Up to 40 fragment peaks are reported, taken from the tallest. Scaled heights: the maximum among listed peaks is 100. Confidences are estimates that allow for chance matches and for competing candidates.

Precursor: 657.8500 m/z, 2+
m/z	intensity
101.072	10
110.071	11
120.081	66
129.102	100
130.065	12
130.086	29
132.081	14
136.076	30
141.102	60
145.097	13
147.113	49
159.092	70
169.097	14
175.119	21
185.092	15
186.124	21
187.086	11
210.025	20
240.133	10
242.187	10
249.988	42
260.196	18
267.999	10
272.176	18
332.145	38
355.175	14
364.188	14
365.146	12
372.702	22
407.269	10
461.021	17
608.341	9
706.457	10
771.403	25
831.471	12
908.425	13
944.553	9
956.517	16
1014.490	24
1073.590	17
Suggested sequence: ATWK[+57.0215]SNYFLK
Chance of being right: 0.85
Not ruled out: none
PTMs: carbamidomethylation on K4
Elemental formula: C63H91N15O16
Theoretical neutral mass: 1313.6768 Da
Mass error: +6.6 ppm
Matched intensity: 49%
Bonds covered: 5 of 9
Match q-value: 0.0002
Order not shown by the fragments: A1-W3, S5-Y7
Interpreted peaks: {"F immonium": 120.081, "y1-H2O": 129.102, "y1-NH3": 130.086, "Y immonium": 136.076, "a2": 145.097, "y1": 147.113, "W immonium": 159.092, "y2-H2O": 242.187, "y2": 260.196, "internal SNY": 365.146, "y3": 407.269, "y6": 771.403, "b7": 908.425, "y7": 956.517}

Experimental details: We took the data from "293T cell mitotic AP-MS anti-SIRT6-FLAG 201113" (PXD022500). The sample derives from Homo sapiens. Experimental condition: strain: HEK293T; material: cells; treatment: paclitaxel (mitotic arrest); time: mitosis; medium: DMEM with 10% fetal bovine serum; extract: anti-FLAG immunoprecipitation, in-gel digest. The protease used was trypsin. Acquisition: HCD on Q Exactive HF.